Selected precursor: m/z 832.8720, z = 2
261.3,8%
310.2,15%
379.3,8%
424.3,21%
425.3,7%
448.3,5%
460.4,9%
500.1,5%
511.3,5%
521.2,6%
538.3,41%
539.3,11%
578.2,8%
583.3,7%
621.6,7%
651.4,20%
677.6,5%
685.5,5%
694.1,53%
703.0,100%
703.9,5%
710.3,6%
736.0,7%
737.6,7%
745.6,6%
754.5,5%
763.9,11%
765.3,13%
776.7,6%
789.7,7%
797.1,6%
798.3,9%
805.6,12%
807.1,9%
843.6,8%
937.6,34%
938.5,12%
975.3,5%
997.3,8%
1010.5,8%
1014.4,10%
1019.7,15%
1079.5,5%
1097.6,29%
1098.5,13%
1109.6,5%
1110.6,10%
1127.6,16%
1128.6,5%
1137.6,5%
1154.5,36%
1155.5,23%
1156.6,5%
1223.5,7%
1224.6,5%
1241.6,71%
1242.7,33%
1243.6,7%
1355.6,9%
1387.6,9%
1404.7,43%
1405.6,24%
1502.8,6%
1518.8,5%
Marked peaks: 310.2 (y2); 538.3 (y4); 651.4 (y5); 765.3 (y6); 937.6 (y8); 1097.6 (y9); 1154.5 (y10); 578.2 (y10++); 1241.6 (y11); 1404.7 (y12); 703.0 (y12++); 261.3 (b2); 511.3 (b4); 843.6 (b7); 1014.4 (b9); 1127.6 (b10); 1355.6 (b12); 1518.8 (b13); 521.2 (y4-NH3); 460.4 (y8-H2O++); 1079.5 (y9-H2O); 1137.6 (y10-NH3); 1387.6 (y12-NH3); 694.1 (y12-H2O++); 710.3 (b6-H2O); 1109.6 (b10-H2O); 1110.6 (b10-NH3); 424.3 (y3 or b3); 539.3 (y4 isotope); 938.5 (y8 isotope); 1098.5 (y9 isotope); 1128.6 (b10 isotope); 1155.5 (y10 isotope); 1242.7 (y11 isotope); 1405.6 (y12 isotope)
Hits:
1. FIYSGC(+57.02)DGNLNNYK - 0.99
PTMs: carbamidomethylation on C6
Formula: C73H105N19O24S
Matched intensity: 78%
Neutral mass: 1663.729 Da
Specificity: one end was not made by the enzyme
Order not shown by the fragments: F1-I2

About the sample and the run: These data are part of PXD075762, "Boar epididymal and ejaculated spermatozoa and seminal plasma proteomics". Organism(s): Sus scrofa domesticus. Sample details: strain: Pietrain; material: epididymal spermatozoa; health: mature fertile; fraction: gel band 14; extract: SDS extraction, SDS-PAGE in-gel tryptic digest. Proteins were digested with trypsin. The instrument was LTQ Orbitrap Velos, and the fragmentation method was CID. Fragments were measured at unit resolution, so match them within 0.5 m/z.